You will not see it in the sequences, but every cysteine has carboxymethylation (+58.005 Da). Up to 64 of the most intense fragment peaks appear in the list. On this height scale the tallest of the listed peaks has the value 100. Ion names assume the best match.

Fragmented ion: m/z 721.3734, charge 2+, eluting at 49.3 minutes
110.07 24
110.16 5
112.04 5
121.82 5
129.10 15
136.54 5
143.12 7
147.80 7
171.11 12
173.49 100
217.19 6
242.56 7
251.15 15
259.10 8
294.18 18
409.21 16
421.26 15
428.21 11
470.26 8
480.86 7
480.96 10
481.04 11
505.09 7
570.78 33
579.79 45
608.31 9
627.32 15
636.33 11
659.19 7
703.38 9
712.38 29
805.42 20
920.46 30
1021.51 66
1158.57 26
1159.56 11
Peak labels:
805.42 y7
920.46 y8
1021.51 y9
1158.57 y10
579.79 y10^2
636.33 y11^2
171.11 b2
421.26 b4
570.78 y10-H2O^2
627.32 y11-H2O^2
143.12 a2
712.38 parent-H2O^2
251.15 int(LH)
110.07 immonium H
Best candidate: GILHTDSQSQSLR
How sure: 90%
Close rivals: -
Modified residues: none
Formula: C59H100N20O22
Calculated monoisotopic mass: 1440.7321 Da
Intensity explained: 54%
Species: Homo sapiens
Precursor neutral mass: 1440.732 Da
Residues the ladder does not order: G1-I2, S7-R13

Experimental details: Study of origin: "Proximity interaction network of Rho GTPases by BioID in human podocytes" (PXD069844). The sample was obtained from Homo sapiens. Recorded for this sample: material: immortalized podocytes, streptavidin pulldown; treatment: BioID bait Rac1; genotype: nucleotide-free mutant. Digestion was done with trypsin. Instrument: Orbitrap Fusion.